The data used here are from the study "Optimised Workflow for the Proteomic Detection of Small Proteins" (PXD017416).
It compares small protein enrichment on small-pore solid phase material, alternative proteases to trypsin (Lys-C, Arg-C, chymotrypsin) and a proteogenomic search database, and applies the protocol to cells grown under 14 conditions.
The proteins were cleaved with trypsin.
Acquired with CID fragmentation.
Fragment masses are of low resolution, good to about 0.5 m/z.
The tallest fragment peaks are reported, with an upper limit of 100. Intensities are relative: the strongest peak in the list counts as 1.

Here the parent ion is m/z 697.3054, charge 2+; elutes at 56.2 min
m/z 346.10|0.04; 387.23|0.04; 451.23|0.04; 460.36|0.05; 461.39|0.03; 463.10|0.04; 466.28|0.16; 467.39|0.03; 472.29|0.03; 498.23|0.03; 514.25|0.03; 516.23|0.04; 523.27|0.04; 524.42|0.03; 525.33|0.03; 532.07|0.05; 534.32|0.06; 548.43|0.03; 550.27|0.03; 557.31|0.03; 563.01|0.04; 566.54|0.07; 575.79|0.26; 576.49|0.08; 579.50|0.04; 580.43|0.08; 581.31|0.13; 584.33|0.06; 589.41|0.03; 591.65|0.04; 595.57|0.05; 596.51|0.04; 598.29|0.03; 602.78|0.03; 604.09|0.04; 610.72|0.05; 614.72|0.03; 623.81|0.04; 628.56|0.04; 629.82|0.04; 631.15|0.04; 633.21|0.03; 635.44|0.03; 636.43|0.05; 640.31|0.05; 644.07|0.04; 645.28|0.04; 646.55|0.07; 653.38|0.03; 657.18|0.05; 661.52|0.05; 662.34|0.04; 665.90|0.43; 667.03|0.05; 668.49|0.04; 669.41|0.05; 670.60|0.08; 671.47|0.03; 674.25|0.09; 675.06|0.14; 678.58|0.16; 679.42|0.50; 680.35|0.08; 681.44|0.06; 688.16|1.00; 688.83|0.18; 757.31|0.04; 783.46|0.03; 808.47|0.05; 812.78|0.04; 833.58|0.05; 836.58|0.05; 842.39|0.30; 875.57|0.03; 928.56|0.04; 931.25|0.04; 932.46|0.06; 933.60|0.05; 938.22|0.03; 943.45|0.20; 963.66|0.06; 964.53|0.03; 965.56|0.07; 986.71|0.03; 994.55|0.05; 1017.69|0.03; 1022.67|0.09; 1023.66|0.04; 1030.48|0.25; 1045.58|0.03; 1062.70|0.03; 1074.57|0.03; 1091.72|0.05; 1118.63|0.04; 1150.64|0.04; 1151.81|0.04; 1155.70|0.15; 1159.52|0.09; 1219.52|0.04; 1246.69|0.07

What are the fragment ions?
y(3) (466.28), y(4) (581.31), y(6) (842.39), y(7) (943.45), y(8) (1030.48), y(9) (1159.52), b(4) (451.23), b(10) (1219.52), b(3)-H2O (346.10), b(5)-H2O (534.32), p-H2O++ (688.16), y(3) M+1 (467.39)

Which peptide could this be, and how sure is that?
1. FSESTFNDYQR, probability 99%

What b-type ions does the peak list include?
b4 and b10.